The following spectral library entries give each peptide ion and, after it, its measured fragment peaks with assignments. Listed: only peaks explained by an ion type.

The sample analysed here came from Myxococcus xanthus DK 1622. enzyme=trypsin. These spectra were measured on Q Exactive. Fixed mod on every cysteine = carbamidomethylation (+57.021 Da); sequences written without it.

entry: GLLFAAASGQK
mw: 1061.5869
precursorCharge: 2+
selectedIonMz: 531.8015
masses: [84.045,84.081,86.097,101.072,115.087,120.081,129.102,130.087,143.081,143.118,147.113,171.113,233.165,257.163,261.159,275.172,284.197,332.193,419.225,490.262,561.299,632.336,779.402,892.492]
heights: [60,135,999,49,38,196,155,41,32,206,82,145,77,22,42,25,80,57,64,52,98,175,145,36]
ion: ["Imm-Q-17","Imm-K-17","Imm-L/I","Imm-Q","int AA-28","Imm-F","y1-18","y1-17","int AA","a2","y1","b2","int LF-28","y2-18","int LF","y2","b3","y3","y4","y5","y6","y7","y8","y9"]
How sure: almost certain, 99%

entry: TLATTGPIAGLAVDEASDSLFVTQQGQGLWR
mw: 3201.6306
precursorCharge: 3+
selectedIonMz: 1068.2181
masses: [230.114,245.077,247.143,268.166,272.088,286.176,290.099,316.114,341.218,348.192,361.198,369.214,387.226,415.182,470.261,474.283,527.282,531.304,545.292,659.362,699.358,716.384,737.418,755.429,808.454,826.460,827.421,844.442,865.477,955.476,972.501,978.565,996.572,1049.600,1056.527,1073.548,1148.672,1155.600,1166.677,1172.617,1281.698,1302.668,1319.684,1432.768,1519.805,1634.833,1721.861,1752.858]
heights: [70,105,44,49,65,112,45,81,45,39,407,74,76,54,122,86,127,398,57,102,45,614,84,95,115,133,83,428,43,75,361,70,125,67,73,999,57,74,72,506,44,67,583,81,90,54,94,53]
ion: ["int TQ","int DE","int FV","b3-18","int SDS-18","b3","int SDS","int DEA","int GLAV","int SLF","y2","b4-18","b4","int AVDE","b5-18","y3","b6-18","y4","b6","y5","y6-17","y6","b8-18","b8","b9-18","b9","y7-17","y7","b10-18","y8-17","y8","b11-18","b11","b12-18","y9-17","y9","b13-18","y10-17","b13","y10","b14","y11-17","y11","y12","y13","y14","y15","b19-18"]
How sure: almost certain, 99%

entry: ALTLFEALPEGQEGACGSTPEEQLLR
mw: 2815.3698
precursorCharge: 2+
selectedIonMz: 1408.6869
masses: [268.165,286.176,348.154,381.251,390.203,399.261,401.287,461.238,528.312,529.343,546.328,657.362,658.376,675.368,718.413,728.398,746.407,841.478,884.480,970.945,979.449,979.945,985.534,1129.582,1130.591,1289.617,1417.687,1546.696,1547.711,1731.789,1914.864,1940.885,1957.915,2142.025]
heights: [131,125,153,133,33,72,30,102,32,95,34,167,109,91,31,262,286,73,267,36,82,119,60,91,102,34,143,67,108,85,31,152,999,36]
ion: ["b3-18","b3","int FEA","b4-18","int LFE","b4","y3","int LFEA","b5-18","y4","b5","b6-18","y5","b6","a7","b7-18","b7","b8-18","y7","y18-17^2+","y18^2+","y18^2+ iso1","y8","y10","y10 iso1","y11","y13","y14","y14 iso1","y16","b19-18","y18-17","y18","y20"]
How sure: almost certain, 99%